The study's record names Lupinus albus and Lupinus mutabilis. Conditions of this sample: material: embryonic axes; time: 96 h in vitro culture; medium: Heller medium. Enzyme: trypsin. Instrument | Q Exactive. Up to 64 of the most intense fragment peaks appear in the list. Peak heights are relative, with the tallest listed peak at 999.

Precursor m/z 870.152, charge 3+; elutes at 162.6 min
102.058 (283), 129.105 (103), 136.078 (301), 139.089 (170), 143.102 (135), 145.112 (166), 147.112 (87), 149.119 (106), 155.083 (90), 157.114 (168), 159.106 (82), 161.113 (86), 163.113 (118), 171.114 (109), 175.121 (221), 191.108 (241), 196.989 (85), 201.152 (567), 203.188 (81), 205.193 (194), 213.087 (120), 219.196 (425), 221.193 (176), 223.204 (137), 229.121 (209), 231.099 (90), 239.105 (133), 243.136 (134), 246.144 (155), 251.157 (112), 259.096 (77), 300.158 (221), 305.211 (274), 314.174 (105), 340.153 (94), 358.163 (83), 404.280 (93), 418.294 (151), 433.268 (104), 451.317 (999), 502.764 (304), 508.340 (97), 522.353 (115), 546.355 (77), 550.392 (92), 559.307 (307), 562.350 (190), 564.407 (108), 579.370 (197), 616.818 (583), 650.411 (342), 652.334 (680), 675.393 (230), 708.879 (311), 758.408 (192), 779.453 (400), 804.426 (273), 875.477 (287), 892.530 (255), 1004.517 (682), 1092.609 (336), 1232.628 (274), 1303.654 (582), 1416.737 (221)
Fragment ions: 451.32 [y1 +K[iTRAQ8plex]]; 433.27 [b1 +[iTRAQ8plex]-Q]; 546.36 [b2 +L]; 675.39 [b3 +E]; 804.43 [b4 +E]; 875.48 [b5 +A]; 1004.52 [b6 +E]; 1232.63 [b8 +ID]; 1303.65 [b9 +A]; 1416.74 [b10 +I]; 562.35 [y2-H2O]; 305.21 [intact tag]
Sequence: [iTRAQ8plex]-QLEEAEIDAIVAEIEAEK[iTRAQ8plex] (0.90)
Calculated mass: 2607.4105 Da | Intensity explained: 29% | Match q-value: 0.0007 | Observed mass: 2607.434 Da